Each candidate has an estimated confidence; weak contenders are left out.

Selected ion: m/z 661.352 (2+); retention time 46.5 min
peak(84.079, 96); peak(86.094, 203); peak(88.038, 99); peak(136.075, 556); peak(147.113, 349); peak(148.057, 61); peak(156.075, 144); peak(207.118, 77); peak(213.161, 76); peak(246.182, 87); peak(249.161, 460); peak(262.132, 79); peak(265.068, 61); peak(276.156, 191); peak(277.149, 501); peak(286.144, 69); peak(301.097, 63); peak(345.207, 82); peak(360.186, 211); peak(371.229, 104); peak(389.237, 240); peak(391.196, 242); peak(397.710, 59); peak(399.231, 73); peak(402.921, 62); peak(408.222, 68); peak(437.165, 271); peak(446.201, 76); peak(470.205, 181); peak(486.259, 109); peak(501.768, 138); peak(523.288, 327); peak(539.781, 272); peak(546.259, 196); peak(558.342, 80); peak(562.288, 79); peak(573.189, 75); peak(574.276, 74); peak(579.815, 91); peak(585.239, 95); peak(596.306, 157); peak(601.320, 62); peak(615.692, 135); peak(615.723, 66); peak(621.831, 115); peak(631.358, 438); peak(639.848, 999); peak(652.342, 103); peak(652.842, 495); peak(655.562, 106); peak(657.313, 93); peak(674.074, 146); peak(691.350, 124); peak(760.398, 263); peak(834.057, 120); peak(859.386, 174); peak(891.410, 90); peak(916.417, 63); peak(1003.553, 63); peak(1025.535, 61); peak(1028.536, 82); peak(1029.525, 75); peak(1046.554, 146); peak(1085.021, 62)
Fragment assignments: [(86.094, "immonium L/I"), (136.075, "immonium Y"), (147.113, "y1+"), (249.161, "a2+"), (276.156, "y2+"), (371.229, "y3-H2O+"), (389.237, "y3+"), (391.196, "b3+"), (399.231, "internal-LNK(+43.01)"), (523.288, "y8++"), (562.288, "b4+"), (579.815, "y9++"), (631.358, "y5+"), (652.342, "p-H2O++"), (652.842, "p-NH3++"), (691.350, "b5+"), (760.398, "y6+"), (1028.536, "b8-H2O+"), (1029.525, "b8-NH3+"), (1046.554, "b8+")]
Proposed peptide: YLNK(+43.01)ELELEK
Assignment confidence: favoured, 80%
Alternative assignments: (+43.01)-YLNKELELEK - outside chance, 5%; something unlisted - outside chance, 15%
Measured neutral mass: 1320.689 Da

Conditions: The biological source of the sample is Morus alba. Conditions of this sample: material: suspension culture cells; extract: total protein, phenol extraction, tryptic digest. The digestion used trypsin. The instrument was 6550 iFunnel Q-TOF LC/MS, and the fragmentation method was CID.